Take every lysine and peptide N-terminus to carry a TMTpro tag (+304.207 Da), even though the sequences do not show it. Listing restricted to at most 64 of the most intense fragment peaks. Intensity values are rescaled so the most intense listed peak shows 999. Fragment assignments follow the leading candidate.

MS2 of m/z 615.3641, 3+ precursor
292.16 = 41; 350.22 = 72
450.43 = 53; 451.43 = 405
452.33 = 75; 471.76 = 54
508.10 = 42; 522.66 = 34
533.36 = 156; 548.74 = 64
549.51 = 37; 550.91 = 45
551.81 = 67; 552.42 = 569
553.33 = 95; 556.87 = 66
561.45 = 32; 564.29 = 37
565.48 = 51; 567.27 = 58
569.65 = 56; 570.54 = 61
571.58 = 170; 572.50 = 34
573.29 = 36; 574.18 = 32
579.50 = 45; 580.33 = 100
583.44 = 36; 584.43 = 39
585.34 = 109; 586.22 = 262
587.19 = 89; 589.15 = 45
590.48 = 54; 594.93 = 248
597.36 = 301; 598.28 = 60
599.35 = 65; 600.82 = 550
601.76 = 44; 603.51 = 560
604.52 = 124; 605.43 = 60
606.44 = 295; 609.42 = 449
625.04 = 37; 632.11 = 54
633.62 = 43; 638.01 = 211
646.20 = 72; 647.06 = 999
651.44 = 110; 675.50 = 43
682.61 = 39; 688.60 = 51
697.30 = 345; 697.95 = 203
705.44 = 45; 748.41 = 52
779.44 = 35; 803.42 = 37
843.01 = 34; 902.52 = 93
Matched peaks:
mz,ion
647.06,b9²⁺
552.42,y2
609.42,prec-H2O³⁺
451.43,y1
697.30,b10²⁺
597.36,b8²⁺
638.01,b9-H2O²⁺
533.36,b7²⁺
651.44,y3
585.34,y7²⁺
553.33,y2 M+1
902.52,b6
452.33,y1 M+1
675.50,b4
803.42,b5
779.44,y4
Proposed peptide: ELGAQVYQVTK (almost certain)
PTMs: only the fixed ones | Precursor error: +0.2 ppm | Share of listed intensity explained: 48% | Backbone bonds with an ion: 7 of 10 | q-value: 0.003 | Source protein: RNA helicase (Rs1, Q7JQN4) | Residues: 240-250 | Taxon: Drosophila melanogaster | Stretches of unproven order: E1-A4

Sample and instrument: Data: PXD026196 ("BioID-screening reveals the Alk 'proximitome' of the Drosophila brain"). Origin (species): Drosophila melanogaster. Streptavidin pull-down of biotinylated proteins from larval brains, on-bead LysC/trypsin digestion, TMTpro labelling, high-pH reversed-phase fractionation; nanoLC C18 on Orbitrap Fusion Lumos, data-dependent SPS-MS3 reporter quantitation. Conditions of this sample: material: larval brain; extract: streptavidin pull-down of biotinylated proteins. Digested with trypsin. The instrument in this experiment was Orbitrap Fusion Lumos; ions were fragmented by CID. MS2 resolution: low (0.5 m/z tolerance).